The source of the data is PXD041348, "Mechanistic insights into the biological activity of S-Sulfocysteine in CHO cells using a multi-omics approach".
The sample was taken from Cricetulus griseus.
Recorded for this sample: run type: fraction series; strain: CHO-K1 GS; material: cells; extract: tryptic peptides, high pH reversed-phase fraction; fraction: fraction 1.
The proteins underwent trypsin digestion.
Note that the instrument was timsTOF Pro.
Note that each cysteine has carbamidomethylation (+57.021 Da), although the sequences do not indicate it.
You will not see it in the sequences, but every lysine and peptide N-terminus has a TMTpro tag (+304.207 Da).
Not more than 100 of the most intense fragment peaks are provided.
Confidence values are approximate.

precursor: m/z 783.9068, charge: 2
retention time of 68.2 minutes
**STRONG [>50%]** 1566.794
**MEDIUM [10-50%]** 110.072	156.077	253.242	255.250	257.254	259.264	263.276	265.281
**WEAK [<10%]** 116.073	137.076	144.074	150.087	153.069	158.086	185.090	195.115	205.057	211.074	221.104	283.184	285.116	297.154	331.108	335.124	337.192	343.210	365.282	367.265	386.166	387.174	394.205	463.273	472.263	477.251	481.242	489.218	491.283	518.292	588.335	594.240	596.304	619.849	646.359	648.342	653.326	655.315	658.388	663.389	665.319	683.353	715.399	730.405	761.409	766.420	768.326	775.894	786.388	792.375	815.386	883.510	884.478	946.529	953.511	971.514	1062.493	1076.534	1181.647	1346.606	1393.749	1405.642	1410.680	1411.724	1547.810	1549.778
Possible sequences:
1. GEPPAQSPLTEH [99%]
Mods: only the fixed ones
Formula: C62[13C]7H108N16[15N]2O23
Theoretical neutral mass: 1565.8010 Da
Mass error: -1.3 ppm
Bond coverage: 7 of 11
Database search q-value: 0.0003
Labelled peaks:
| m/z | ion |
|---|---|
| 156.077 | y1 |
| 110.072 | imm H |
| 491.283 | b2 |
| 971.514 | b7 |
| 596.304 | y5 |
| 884.478 | b6 |
| 1076.534 | y10 |
| 588.335 | b3 |
| 1411.724 | b11 |
| 1393.749 | b11-H2O |
| 665.319 | y6-H2O |
| 481.242 | y4-H2O |
| 953.511 | b7-H2O |
| 386.166 | y3 |
| 297.154 | internal PAQ |
| 285.116 | y2 |
| 394.205 | internal PPAQ |
| 1181.647 | b9 |